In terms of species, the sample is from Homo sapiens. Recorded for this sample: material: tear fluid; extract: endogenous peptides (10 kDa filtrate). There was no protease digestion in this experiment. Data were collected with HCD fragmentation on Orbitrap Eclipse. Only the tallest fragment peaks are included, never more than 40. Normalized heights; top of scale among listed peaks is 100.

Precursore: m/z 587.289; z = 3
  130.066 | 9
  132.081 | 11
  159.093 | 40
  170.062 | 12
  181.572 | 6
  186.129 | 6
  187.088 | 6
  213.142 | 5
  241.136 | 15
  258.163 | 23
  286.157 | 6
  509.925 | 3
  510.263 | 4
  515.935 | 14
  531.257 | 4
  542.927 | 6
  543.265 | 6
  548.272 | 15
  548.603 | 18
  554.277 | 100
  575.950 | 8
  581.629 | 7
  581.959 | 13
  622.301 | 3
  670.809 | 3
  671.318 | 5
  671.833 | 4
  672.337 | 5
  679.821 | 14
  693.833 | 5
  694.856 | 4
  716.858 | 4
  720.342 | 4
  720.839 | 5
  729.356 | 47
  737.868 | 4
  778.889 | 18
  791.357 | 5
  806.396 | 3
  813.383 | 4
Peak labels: 791.357 (y6), 531.257 (y8++ +NR), 737.868 (y11++ +AWR), 286.157 (b2 +WV), 693.833 (y10-NH3++), 729.356 (y11-NH3++), 778.889 (y12-NH3++), 813.383 (b12-NH3++), 258.163 (a2), 159.093 (Imm-W)
Sequence: WVAWRNRC[+57.0215]QNRDV
Match probability: 90%
Alternatives: n/a
Mods: carbamidomethylation on C8
Formula: C75H114N28O20S
Monoisotopic mass: 1758.8485 Da
Explained intensity: 33%
Bonds covered: 3 of 12
Precursor neutral mass: 1758.845 Da